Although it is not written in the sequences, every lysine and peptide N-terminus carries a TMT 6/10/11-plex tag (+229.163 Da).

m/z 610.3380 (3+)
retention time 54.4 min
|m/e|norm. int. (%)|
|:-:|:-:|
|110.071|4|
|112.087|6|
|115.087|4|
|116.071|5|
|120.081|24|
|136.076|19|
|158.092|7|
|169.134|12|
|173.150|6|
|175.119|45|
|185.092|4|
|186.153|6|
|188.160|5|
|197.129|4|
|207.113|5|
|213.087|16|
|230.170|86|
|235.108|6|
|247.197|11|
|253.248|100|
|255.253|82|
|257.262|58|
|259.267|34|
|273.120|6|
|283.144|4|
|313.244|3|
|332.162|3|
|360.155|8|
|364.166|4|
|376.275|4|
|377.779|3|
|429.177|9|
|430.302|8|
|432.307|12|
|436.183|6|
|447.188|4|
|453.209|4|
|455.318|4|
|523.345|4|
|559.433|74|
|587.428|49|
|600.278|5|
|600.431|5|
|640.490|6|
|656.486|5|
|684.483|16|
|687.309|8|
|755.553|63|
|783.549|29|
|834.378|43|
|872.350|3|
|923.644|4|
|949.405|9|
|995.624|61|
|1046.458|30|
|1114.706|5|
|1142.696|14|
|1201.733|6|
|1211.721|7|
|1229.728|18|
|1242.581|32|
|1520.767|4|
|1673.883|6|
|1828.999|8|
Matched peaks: 112.09 = immonium R-NH3; 120.08 = immonium F; 136.08 = immonium Y; 158.09 = y1-NH3; 169.13 = internal PV-CO; 175.12 = y1; 185.09 = internal PD-CO; 197.13 = internal PV; 207.11 = internal FS-CO; 213.09 = internal PD; 230.17 = intact tag; 235.11 = internal FS; 273.12 = y2-NH3; 360.16 = internal PDF; 436.18 = y3-NH3; 447.19 = internal PDFS; 453.21 = y3; 559.43 = a1; 587.43 = b1; 600.28 = y4; 656.49 = a2; 684.48 = b2; 687.31 = y5; 755.55 = a3; 783.55 = b3; 834.38 = y6; 949.41 = y7; 995.62 = b5; 1046.46 = y8; 1114.71 = a6; 1142.70 = b6; 1201.73 = a7; 1211.72 = b7-H2O; 1229.73 = b7; 1242.58 = y10; 1829.00 = p
Ranking:
1) KPVPDFSFYDR | 99%
Elemental formula: C81[13C]8H131N17[15N]2O22
Calculated mass: 1827.9925 Da
Error: -0.2 ppm
Intensity explained: 65%
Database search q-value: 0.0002
Precursor neutral mass: 1827.992 Da
Order taken from the database: Y9-D10

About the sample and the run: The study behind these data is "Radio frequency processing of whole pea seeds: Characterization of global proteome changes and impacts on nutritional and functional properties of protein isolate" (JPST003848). The sample material stems from Lathyrus oleraceus subsp. oleraceus. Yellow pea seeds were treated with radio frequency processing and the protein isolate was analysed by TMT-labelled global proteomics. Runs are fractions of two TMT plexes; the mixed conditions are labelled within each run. Digested with trypsin. Data were collected on Q Exactive.